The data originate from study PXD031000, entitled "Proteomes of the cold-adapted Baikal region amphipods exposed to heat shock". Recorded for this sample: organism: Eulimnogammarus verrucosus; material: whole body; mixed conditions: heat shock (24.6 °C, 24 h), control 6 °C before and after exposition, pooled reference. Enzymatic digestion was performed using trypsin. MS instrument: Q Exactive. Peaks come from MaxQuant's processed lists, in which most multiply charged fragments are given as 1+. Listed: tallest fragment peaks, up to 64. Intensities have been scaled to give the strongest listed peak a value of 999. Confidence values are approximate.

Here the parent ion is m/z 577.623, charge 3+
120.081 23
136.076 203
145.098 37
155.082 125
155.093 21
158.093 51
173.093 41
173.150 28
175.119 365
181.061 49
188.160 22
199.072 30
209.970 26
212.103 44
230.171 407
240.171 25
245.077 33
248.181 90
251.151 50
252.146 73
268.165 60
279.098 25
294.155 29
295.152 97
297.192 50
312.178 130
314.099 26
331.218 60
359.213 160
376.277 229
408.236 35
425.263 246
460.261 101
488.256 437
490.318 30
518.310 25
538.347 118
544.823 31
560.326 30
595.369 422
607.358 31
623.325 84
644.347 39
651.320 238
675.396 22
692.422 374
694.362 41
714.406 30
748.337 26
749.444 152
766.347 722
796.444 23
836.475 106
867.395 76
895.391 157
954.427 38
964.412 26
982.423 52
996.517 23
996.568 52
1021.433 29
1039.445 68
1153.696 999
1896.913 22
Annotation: 175.119 y1+ +R; 312.178 y2+ +H; 425.263 y3+ +I; 538.347 y4+ +I; 595.369 y5+ +G; 692.422 y6+ +P; 749.444 y7+ +G; 836.475 y8+ +S; 359.213 b1+ +[TMT6plex]-E; 488.256 b2+ +E; 651.320 b3+ +Y; 766.347 b4+ +D; 895.391 b5+ +E; 982.423 b6+ +S; 1039.445 b7+ +G; 158.093 y1-NH3+; 295.152 y2-NH3+; 408.236 y3-NH3+; 675.396 y6-NH3+; 748.337 b4-H2O+; 964.412 b6-H2O+; 1021.433 b7-H2O+; 331.218 a1+; 460.261 a2+; 623.325 a3+; 867.395 a5+; 954.427 a6+; 155.082 GP internal; 212.103 GPG internal; 245.077 DE internal; 251.151 IH internal; 268.165 PGI internal; 279.098 YD internal; 518.310 PGIIH internal; 136.076 Y immonium; 230.171 whole tag
Peptide candidates:
1) [TMT6plex]-EEYDESGPGIIHR | 99%
Molecular formula: C72[13C]4H116N19[15N]O26
Share of listed intensity explained: 71%
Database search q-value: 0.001
Order not shown by the fragments: none